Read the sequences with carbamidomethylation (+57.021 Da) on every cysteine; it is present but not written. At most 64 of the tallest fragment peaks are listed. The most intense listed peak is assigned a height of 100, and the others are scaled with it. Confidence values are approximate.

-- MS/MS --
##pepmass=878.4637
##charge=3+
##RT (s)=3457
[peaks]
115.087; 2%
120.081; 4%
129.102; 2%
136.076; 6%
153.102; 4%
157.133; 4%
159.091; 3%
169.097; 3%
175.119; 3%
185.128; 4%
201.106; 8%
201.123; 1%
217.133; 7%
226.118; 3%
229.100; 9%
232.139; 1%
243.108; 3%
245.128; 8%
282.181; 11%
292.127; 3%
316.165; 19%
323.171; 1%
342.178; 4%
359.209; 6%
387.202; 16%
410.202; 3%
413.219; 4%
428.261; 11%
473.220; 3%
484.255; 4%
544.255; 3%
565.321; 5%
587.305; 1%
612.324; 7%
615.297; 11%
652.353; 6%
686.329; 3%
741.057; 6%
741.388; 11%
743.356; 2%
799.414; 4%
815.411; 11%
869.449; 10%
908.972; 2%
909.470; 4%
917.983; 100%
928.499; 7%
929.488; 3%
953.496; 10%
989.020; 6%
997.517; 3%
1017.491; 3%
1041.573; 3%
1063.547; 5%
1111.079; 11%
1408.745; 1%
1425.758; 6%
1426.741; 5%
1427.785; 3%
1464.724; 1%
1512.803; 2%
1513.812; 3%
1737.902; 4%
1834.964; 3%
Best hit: ALPMPFAAPPQSPTWLLYSHPVGR - 99%
Chemical formula: C125H185N31O30S
Theoretical neutral mass: 2632.3624 Da
Precursor mass error: +2.6 ppm
Bonds covered: 17 of 23
Organism: Homo sapiens
Stretches of unproven order: A1-L2, P5-F6, P10-Q11, P13-W15, P21-V22
What each peak is: {"917.983": "y16++", "316.165": "int. PFA", "387.202": "int. PFAA", "1111.079": "y20++", "428.261": "y4", "282.181": "b3", "615.297": "int. PMPFAA", "815.411": "y7", "869.449": "y15++", "953.496": "y17++", "229.100": "int. PM", "201.106": "int. PM-CO", "245.128": "int. PF", "217.133": "int. PF-CO", "928.499": "y8", "136.076": "imm Y", "652.353": "y6", "1425.758": "y12", "989.020": "y18++", "565.321": "y5", "120.081": "imm F", "157.133": "a2", "799.414": "b8", "185.128": "b2", "1737.902": "y15", "484.255": "int. PFAAP", "909.470": "y16-NH3++", "413.219": "b4", "1041.573": "y9", "544.255": "int. PMPFA", "410.202": "int. PPQS", "175.119": "y1", "1513.812": "y13 13C", "473.220": "int. PMPF", "1834.964": "y16", "226.118": "int. PQ", "159.091": "imm W", "169.097": "int. AP", "908.972": "y16-H2O++", "1512.803": "y13", "1408.745": "y12-NH3", "232.139": "y2", "323.171": "int. PPQ"}

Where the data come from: The analysed material came from Homo sapiens. The method of fragmentation was HCD.